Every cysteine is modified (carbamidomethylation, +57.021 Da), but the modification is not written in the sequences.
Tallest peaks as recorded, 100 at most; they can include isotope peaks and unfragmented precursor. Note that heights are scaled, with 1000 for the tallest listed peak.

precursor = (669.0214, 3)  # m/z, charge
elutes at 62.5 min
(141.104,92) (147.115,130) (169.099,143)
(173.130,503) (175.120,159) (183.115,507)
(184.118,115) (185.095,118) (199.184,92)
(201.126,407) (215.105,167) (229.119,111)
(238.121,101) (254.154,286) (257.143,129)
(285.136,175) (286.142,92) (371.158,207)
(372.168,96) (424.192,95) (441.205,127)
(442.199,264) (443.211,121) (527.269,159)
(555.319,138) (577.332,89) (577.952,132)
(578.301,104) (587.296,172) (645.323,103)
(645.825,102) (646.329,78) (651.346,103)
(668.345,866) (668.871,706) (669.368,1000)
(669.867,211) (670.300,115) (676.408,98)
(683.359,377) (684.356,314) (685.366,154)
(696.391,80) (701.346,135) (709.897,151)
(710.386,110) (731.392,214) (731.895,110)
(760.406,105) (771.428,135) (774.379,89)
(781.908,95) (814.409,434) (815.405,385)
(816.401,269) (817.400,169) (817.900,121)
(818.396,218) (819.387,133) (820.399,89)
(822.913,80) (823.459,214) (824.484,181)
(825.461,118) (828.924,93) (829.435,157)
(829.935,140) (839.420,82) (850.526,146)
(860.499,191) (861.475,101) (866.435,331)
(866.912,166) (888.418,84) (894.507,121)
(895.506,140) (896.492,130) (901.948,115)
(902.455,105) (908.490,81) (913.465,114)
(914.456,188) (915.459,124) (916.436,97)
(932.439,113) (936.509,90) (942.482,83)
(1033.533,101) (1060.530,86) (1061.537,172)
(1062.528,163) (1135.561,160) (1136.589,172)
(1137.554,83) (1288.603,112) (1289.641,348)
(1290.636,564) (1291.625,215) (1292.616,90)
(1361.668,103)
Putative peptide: VDIDTPDIDIHGPEGK(+43.01)LK 30%; or VDIDTPDIDIHGPEGKLK(+43.01) 5%
Ions assigned, assuming the first: 147.115 -> y1 +K, 771.428 -> y7, 908.490 -> y8 +H, 1136.589 -> y10 +DI, 731.392 -> y13^2 +PDI, 781.908 -> y14^2 +T, 839.420 -> y15^2 +D, 215.105 -> b2 +VD, 443.211 -> b4 +ID, 696.391 -> y6-H2O, 731.895 -> y13^2 M+1

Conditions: The material is from Homo sapiens. The sample: strain: HK-2; material: cells. Peptides were generated by digestion with trypsin. The instrument in this experiment was Q Exactive; ions were fragmented by HCD.